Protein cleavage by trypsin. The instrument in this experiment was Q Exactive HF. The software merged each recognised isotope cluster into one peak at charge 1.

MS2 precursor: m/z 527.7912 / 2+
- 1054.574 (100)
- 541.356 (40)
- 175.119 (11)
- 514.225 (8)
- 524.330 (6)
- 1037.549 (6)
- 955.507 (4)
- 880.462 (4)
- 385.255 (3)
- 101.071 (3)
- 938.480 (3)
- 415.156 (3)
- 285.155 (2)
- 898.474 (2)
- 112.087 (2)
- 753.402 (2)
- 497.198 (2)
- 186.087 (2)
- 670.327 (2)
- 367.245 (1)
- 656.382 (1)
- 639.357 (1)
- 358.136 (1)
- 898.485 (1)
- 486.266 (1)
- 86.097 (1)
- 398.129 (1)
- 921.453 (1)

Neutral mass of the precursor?
That works out to 1053.568 Da: (m/z − 1.00728) × 2.

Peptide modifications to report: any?
Modifications to report: none.

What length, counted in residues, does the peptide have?
9 residues long.

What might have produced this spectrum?
VGQNDPIRR, probability 99%

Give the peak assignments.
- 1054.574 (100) p
- 541.356 (40) y4
- 175.119 (11) y1
- 514.225 (8) b5
- 524.330 (6) y4-NH3
- 1037.549 (6) unknown
- 955.507 (4) y8
- 880.462 (4) b8
- 385.255 (3) unknown
- 101.071 (3) Q immonium
- 938.480 (3) y8-NH3
- 415.156 (3) internal-GQND
- 285.155 (2) b3
- 898.474 (2) unknown
- 112.087 (2) R-NH3 immonium
- 753.402 (2) y6-NH3
- 497.198 (2) b5-NH3
- 186.087 (2) internal-GQ
- 670.327 (2) unknown
- 367.245 (1) internal-PIR
- 656.382 (1) y5
- 639.357 (1) y5-NH3
- 358.136 (1) internal-QND
- 898.485 (1) y7
- 486.266 (1) unknown
- 86.097 (1) L/I immonium
- 398.129 (1) unknown
- 921.453 (1) unknown

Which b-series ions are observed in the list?
b3, b5 and b8.

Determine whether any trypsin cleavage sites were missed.
1 missed: after R8.

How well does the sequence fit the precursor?
Since the calculated m/z is 527.7912, the error works out to -0.1 ppm.

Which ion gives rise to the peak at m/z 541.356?
The ion observed at m/z 541.356 is y4. It represents the last 4 residues (PIRR), charge 1+.